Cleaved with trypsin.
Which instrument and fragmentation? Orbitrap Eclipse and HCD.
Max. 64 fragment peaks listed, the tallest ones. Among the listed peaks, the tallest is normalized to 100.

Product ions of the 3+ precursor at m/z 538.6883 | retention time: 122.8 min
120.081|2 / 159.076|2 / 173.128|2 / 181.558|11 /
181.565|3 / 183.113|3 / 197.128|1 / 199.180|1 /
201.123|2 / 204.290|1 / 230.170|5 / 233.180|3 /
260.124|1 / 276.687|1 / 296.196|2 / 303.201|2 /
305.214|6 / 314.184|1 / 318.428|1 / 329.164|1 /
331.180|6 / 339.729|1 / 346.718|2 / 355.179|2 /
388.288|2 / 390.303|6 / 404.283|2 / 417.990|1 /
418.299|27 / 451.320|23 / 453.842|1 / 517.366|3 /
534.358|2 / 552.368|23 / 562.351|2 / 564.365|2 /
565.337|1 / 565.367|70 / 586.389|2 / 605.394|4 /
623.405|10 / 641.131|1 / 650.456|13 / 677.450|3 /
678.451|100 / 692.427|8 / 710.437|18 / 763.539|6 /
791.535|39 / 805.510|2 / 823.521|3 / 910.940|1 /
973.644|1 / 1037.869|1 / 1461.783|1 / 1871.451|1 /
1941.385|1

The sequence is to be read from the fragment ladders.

The 3+ precursor at m/z 538.6883 corresponds to a neutral mass of 1613.043 Da.

y-ion ladder, read starting at the C-terminus, from H2O plus a proton (19.018):
y1 451.320: +432.302 = K(+304.21)
y2 552.368: +101.048 = T
y3 623.405: +71.037 = A
y4 710.437: +87.032 = S
y5 823.521: +113.084 = L/I
Gap from the last y ion to MH+: 790.53 = residues left unassigned

b fragments, read from the N-terminus, starting with one proton (1.007):
b1 418.299: +417.292 = L/I with the terminal +304.21
b2 565.367: +147.068 = F
b3 678.451: +113.084 = L/I
b4 791.535: +113.084 = L/I

Match = (tmtpro)-LFLIISATK(tmtpro), mass (calc.) = 1613.041 Da. The ladders do not distinguish L from I.

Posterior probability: 99%
Labelled peaks: 451.320 is y1, 552.368 is y2, 276.687 is y2++, 623.405 is y3, 710.437 is y4, 823.521 is y5, 418.299 is b1, 565.367 is b2, 678.451 is b3, 791.535 is b4, 534.358 is y2-H2O, 605.394 is y3-H2O, 303.201 is y3-H2O++, 692.427 is y4-H2O, 346.718 is y4-H2O++, 805.510 is y5-H2O, 973.644 is b6-H2O, 390.303 is a1, 650.456 is a3, 763.539 is a4, 159.076 is int SA, 173.128 is int IS-CO, 183.113 is int IS-H2O, 201.123 is int IS, 260.124 is int SAT, 120.081 is imm. F, 305.214 is cleaved tag